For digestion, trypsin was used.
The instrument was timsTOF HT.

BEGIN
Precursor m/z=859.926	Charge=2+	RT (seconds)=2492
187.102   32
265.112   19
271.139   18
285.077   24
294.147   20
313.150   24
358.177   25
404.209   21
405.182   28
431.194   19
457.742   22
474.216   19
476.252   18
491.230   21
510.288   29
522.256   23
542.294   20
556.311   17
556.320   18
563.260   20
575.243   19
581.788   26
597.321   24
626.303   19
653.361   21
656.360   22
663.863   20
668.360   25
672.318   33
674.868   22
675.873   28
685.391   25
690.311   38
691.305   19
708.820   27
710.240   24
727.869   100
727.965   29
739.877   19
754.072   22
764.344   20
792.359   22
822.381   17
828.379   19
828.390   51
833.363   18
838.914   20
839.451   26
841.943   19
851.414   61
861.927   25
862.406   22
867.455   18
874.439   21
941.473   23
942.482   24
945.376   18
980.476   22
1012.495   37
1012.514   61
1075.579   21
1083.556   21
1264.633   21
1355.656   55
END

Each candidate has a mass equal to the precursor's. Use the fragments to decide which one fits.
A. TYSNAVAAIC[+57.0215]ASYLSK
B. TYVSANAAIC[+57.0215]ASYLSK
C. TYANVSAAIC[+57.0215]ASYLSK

Chosen: B (TYVSANAAIC[+57.0215]ASYLSK). A count of matched b and y ions gives 8 for A, 10 for B and 8 for C.

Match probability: 99%
Explained peaks:
m/z 510.288: y4
m/z 522.256: b5
m/z 597.321: y5
m/z 626.303: y12-17(2+)
m/z 668.360: y6
m/z 690.311: b7-17
m/z 727.869: y14(2+)
m/z 828.390: y7
m/z 851.414: precursor-17(2+)
m/z 874.439: b9-17
m/z 941.473: y8
m/z 942.482: y8 13C
m/z 1012.514: y9
m/z 1083.556: y10
m/z 1355.656: y13